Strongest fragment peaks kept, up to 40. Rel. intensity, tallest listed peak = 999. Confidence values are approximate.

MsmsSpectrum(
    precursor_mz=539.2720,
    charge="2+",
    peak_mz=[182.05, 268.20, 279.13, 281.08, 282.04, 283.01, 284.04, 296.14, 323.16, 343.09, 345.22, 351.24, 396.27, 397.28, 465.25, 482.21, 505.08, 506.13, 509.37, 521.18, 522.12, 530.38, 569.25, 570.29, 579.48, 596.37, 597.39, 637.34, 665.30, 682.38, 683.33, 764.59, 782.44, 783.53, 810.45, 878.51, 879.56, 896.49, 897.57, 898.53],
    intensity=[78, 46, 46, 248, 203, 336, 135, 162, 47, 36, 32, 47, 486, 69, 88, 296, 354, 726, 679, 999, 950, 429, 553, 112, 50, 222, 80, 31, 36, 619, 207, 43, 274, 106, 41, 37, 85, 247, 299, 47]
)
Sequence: GPLQLSWNY (0.50); GPIQLSWNY (0.50)
The sequence fits with Ile and with Leu.
Neutral mass: 1076.529 Da
Annotated peaks (first sequence): 509.37 -> b5+, 682.38 -> y5+, 569.25 -> y4+, 396.27 -> b4+, 530.38 -> precursor-H2O++, 482.21 -> y3+, 782.44 -> b7+, 896.49 -> b8+, 596.37 -> b6+, 683.33 -> y5+ isotope, 296.14 -> y2+, 570.29 -> y4+ isotope, 783.53 -> b7+ isotope, 465.25 -> y3-NH3+, 879.56 -> b8-NH3+, 597.39 -> b6+ isotope, 182.05 -> y1+, 397.28 -> b4+ isotope, 579.48 -> b6-NH3+, 279.13 -> y2-NH3+, 268.20 -> b3+, 810.45 -> y6+, 878.51 -> b8-H2O+, 665.30 -> y5-NH3+

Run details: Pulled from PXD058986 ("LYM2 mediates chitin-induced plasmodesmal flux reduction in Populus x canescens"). The biological material was derived from Populus tremula x Populus alba. Recorded for this sample: strain: INRA 717-1B4; material: leaf; extract: chitin bead affinity pull-down, SDS-PAGE gel slice in-gel tryptic digest. Enzymatic digestion was performed using trypsin. MS/MS acquired on LTQ Orbitrap Velos. The fragment scans are low resolution (about ±0.5 m/z).